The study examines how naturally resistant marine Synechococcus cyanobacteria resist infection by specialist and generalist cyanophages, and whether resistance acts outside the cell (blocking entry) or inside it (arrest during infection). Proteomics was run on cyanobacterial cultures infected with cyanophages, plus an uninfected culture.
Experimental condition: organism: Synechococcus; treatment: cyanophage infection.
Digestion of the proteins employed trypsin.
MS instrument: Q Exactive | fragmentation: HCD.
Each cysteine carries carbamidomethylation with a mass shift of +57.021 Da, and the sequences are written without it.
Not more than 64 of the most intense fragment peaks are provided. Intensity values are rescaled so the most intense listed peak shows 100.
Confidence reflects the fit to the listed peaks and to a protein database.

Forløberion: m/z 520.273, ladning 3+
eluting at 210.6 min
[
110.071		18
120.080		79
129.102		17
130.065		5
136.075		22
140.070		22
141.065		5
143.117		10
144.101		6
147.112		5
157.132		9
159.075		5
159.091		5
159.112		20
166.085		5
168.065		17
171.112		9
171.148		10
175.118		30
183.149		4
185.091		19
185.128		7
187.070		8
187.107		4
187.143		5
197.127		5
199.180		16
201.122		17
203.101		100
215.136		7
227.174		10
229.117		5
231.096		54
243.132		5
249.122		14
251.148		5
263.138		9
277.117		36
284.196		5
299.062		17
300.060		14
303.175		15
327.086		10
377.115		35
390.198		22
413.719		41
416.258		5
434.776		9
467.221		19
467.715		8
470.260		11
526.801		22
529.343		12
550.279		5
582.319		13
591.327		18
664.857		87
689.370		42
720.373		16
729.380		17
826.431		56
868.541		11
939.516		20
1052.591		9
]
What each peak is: 110.071: imm. H, 120.080: imm. F, 175.118: y1, 199.180: int(LL-28), 203.101: a2, 215.136: int(EL-28), 227.174: int(LL), 231.096: b2, 243.132: int(EL), 249.122: int(EF-28), 251.148: int(LH), 277.117: int(EF), 303.175: y2, 390.198: int(FEL), 413.719: y6^2, 416.258: y3, 470.260: y7^2, 526.801: y8^2, 529.343: y4, 582.319: y9-18^2, 591.327: y9^2, 664.857: y10^2, 689.370: y5, 720.373: y11-18^2, 729.380: y11^2, 826.431: y6, 939.516: y7, 1052.591: y8
Ranking:
#1 TEFELLHCLLQR [99%]
Modifications: only the fixed ones
Calculated mass: 1557.7973 Da
Intensity explained: 67%
Bond coverage: 11 of 11
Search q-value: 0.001
Precursor neutral mass: 1557.797 Da
Cleavage: one end was not made by the enzyme
Order not fixed by the main ion series: none